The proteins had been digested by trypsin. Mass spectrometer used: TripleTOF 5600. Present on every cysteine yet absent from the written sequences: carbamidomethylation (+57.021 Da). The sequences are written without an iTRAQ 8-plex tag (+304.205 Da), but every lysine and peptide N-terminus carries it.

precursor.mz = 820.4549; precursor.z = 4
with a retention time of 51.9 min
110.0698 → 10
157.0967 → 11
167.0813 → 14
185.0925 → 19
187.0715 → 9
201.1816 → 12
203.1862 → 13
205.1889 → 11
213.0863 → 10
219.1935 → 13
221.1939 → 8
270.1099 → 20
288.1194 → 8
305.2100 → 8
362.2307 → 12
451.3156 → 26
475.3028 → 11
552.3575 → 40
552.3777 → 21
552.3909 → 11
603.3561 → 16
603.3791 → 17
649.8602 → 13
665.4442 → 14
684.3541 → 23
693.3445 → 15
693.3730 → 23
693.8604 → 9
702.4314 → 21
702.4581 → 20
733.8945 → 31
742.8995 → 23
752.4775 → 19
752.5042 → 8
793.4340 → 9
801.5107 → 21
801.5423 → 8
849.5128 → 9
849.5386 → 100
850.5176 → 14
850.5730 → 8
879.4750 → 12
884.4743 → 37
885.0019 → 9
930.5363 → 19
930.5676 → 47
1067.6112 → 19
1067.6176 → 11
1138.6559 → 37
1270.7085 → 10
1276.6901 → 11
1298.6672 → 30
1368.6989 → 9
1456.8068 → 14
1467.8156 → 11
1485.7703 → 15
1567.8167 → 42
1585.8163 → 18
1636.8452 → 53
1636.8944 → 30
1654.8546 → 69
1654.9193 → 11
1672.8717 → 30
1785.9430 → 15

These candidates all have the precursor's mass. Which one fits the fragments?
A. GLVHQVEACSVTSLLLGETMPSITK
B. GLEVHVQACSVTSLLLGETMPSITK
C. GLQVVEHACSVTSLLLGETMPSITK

C = GLQVVEHACSVTSLLLGETMPSITK. For the b and y ions, the match counts are 15 for A, 15 for B and 19 for C.

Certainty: 99%
Peaks accounted for:
- y1 +K, 451.32
- y2 +T, 552.36
- y3 +I, 665.44
- y4 +S, 752.48
- y5 +P, 849.54
- b1 +G, 362.23
- b3 +LQ, 603.38
- b4 +V, 702.46
- b5 +V, 801.51
- b6 +E, 930.57
- b7 +H, 1067.62
- b8 +A, 1138.66
- b9 +C, 1298.67
- b10^2+ +S, 693.37
- b11^2+ +V, 742.90
- b12 +T, 1585.82
- b12^2+, 793.43
- b13 +S, 1672.87
- b14 +L, 1785.94
- b10-17, 1368.70
- b10-18^2+, 684.35
- b11-18^2+, 733.89
- b12-18, 1567.82
- b13-18, 1654.85
- b14-18^2+, 884.47
- int. PS-28, 157.10
- int. PS-18, 167.08
- int. PS, 185.09
- int. GE, 187.07
- int. GET-18, 270.11
- int. GET, 288.12
- Imm-H, 110.07